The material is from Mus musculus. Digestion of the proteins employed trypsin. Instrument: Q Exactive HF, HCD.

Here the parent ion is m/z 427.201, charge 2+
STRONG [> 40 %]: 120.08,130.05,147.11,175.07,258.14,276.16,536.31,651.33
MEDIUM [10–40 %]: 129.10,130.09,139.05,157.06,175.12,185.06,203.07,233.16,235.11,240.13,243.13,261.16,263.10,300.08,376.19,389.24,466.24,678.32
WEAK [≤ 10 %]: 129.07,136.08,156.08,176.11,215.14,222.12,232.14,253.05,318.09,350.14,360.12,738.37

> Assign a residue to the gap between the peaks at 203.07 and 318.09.
Taking the difference yields 115.02, in agreement with aspartate (D), residue mass 115.03.

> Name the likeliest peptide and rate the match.
DSDFLEK (secure, 99%)

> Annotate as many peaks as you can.
120.08 immonium F; 129.10 y1-H2O; 130.09 y1-NH3; 147.11 y1; 175.07 a2; 185.06 b2-H2O; 203.07 b2; 215.14 int. LE-CO; 233.16 int. FL-CO; 235.11 int. DF-CO; 243.13 int. LE; 258.14 y2-H2O; 261.16 int. FL; 263.10 int. DF; 276.16 y2; 300.08 b3-H2O; 318.09 b3; 350.14 int. SDF; 376.19 int. DFL; 389.24 y3; 536.31 y4; 651.33 y5; 738.37 y6

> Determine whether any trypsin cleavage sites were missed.
It has none.

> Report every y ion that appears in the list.
y1, y2, y3, y4, y5 and y6.